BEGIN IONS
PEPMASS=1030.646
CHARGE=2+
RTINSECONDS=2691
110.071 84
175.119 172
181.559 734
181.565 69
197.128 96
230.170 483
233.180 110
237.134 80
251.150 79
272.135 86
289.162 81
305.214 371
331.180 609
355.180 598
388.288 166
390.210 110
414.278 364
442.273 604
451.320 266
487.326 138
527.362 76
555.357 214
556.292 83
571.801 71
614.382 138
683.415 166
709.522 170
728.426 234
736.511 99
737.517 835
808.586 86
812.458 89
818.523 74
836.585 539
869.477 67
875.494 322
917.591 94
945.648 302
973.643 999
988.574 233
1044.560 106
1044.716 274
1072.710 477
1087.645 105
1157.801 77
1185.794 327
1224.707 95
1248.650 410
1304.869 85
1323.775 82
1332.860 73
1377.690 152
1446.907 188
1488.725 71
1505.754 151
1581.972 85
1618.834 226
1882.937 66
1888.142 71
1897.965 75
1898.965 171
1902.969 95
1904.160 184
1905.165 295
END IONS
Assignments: 451.320: y1, 614.382: y2, 728.426: y3, 875.494: y4, 988.574: y5, 1087.645: y6, 1224.707: y7, 1323.775: y8, 737.517: b1, 836.585: b2, 973.643: b3, 1072.710: b4, 1185.794: b5, 1332.860: b6, 1446.907: b7, 709.522: a1, 808.586: a2, 945.648: a3, 1044.716: a4, 1157.801: a5, 1304.869: a6, 110.071: imm H, 305.214: cleaved tag
Leading candidate: (+304.21)-K(+304.21)VHVIFNYK(+304.21)
Match confidence: very strong, 99%
Lower-ranked matches: none
Matched intensity: 45%; Bonds covered: 8 of 8; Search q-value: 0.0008; From protein: Calreticulin (CALR, P27797); Location: 143-151; Organism: Homo sapiens; Precursor neutral mass: 2059.277 Da

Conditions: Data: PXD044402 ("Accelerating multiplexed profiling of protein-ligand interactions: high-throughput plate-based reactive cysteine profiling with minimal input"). The sample was obtained from Homo sapiens. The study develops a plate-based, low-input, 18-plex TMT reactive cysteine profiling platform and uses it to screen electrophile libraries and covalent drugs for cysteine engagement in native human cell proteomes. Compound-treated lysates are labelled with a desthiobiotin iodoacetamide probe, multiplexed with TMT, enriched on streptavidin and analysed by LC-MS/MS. Recorded for this sample: strain: HEK293T; material: cell lysate; extract: DBIA-labelled cysteine peptides, streptavidin enrichment. Digestion of the proteins employed trypsin. Data were collected with HCD fragmentation on Orbitrap Eclipse.